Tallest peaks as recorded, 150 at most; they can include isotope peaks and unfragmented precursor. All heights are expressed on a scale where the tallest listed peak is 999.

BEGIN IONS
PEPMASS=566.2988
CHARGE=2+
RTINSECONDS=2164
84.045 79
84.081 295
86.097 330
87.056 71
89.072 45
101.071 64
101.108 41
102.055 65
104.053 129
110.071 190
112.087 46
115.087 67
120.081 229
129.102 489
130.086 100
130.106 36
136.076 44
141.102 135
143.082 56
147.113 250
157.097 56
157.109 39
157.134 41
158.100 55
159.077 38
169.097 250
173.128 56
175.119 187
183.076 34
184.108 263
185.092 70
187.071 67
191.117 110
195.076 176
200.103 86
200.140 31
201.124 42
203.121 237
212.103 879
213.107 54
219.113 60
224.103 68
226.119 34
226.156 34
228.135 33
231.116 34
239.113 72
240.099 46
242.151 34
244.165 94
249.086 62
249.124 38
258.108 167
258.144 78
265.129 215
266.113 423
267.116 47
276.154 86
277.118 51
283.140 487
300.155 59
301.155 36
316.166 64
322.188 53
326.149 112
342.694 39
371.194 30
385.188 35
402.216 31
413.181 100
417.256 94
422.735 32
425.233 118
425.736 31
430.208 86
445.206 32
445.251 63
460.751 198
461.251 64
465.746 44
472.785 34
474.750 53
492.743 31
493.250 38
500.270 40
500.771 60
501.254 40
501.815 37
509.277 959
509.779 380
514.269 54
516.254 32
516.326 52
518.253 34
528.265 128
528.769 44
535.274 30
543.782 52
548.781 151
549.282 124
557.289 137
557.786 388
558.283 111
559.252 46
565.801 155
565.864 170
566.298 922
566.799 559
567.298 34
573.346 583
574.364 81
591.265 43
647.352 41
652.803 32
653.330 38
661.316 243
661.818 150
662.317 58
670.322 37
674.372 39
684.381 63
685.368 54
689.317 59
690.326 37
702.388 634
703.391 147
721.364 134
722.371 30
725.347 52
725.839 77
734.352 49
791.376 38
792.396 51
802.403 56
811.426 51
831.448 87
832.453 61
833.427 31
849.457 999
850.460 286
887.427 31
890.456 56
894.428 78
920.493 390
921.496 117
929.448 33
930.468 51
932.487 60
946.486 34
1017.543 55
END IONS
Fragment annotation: {"147.113": "y1+ +K", "417.256": "y3+ +NR", "516.326": "y4+ +V", "573.346": "y5+ +G", "702.388": "y6+ +E", "849.457": "y7+ +F", "425.233": "y7++", "920.493": "y8+ +A", "460.751": "y8++", "1017.543": "y9+ +P", "509.277": "y9++", "212.103": "b2+ +NP", "283.140": "b3+ +A", "430.208": "b4+ +F", "559.252": "b5+ +E", "493.250": "b9++", "129.102": "y1-H2O+", "130.086": "y1-NH3+", "684.381": "y6-H2O+", "685.368": "y6-NH3+", "342.694": "y6-H2O++", "831.448": "y7-H2O+", "500.270": "y9-H2O++", "195.076": "b2-NH3+", "265.129": "b3-H2O+", "266.113": "b3-NH3+", "413.181": "b4-NH3+", "87.056": "a1+", "184.108": "a2+", "402.216": "a4+", "557.289": "prec-H2O++", "557.786": "prec-NH3++", "566.298": "prec++", "141.102": "PA-CO internal", "157.097": "GV internal", "159.077": "EG-CO internal", "169.097": "PA internal", "187.071": "EG internal", "191.117": "AF-CO internal", "219.113": "AF internal", "249.124": "FE-CO internal", "277.118": "FE internal", "316.166": "PAF internal", "445.206": "PAFE internal", "84.045": "Imm-E-H2O", "84.081": "Imm-K-NH3", "101.108": "Imm-K", "102.055": "Imm-E", "112.087": "Imm-R-NH3", "120.081": "Imm-F", "130.106": "y1-H2O+ 13C", "213.107": "b2+ 13C", "267.116": "b3-NH3+ 13C", "425.736": "y7++ 13C", "461.251": "y8++ 13C", "509.779": "y9++ 13C", "558.283": "prec-NH3++ 13C", "566.799": "prec++ 13C", "567.298": "prec++ 13C2", "703.391": "y6+ 13C", "832.453": "y7-H2O+ 13C", "850.460": "y7+ 13C", "921.496": "y8+ 13C"}
Likeliest peptide: NPAFEGVNRK [99%]
Mods: none
Elemental formula: C49H78N16O15
Error: -0.2 ppm
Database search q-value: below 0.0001
Protein: Rho GTPase-activating protein 29 (ARHGAP29, Q52LW3)
Protein positions: 1050-1059
Stretches of unproven order: N8-R9

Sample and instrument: Species listed for the study: Homo sapiens and Mus musculus. Protease used: trypsin. Instrument: Q Exactive.